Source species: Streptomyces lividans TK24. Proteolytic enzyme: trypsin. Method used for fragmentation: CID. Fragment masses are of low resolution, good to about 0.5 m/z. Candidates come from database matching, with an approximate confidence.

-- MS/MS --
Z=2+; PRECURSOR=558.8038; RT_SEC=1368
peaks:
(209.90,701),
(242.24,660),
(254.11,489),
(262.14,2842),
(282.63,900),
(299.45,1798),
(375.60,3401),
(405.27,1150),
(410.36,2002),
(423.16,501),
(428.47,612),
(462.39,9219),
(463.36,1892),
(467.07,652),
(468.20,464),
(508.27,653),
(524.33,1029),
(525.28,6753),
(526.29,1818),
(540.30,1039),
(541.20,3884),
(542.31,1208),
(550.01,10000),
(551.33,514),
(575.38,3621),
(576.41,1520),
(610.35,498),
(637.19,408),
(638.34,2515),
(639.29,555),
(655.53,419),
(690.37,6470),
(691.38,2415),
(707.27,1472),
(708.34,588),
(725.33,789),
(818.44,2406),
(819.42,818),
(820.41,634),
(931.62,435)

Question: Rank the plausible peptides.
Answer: QGLQDLSISR (secure)

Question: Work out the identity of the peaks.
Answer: y_2 at 262.14, y_4 at 462.39, y_5 at 575.38, y_6 at 690.37, y_7 at 818.44, y_8 at 931.62, b_5 at 542.31, b_6 at 655.53, b_5-H2O at 524.33, b_5-NH3 at 525.28, b_6-NH3 at 638.34, b_7-NH3 at 725.33, precursor-H2O^2+ at 550.01, y_4 M+1 at 463.36, b_5-NH3 M+1 at 526.29, y_5 M+1 at 576.41, b_6-NH3 M+1 at 639.29, y_6 M+1 at 691.38, y_7 M+1 at 819.42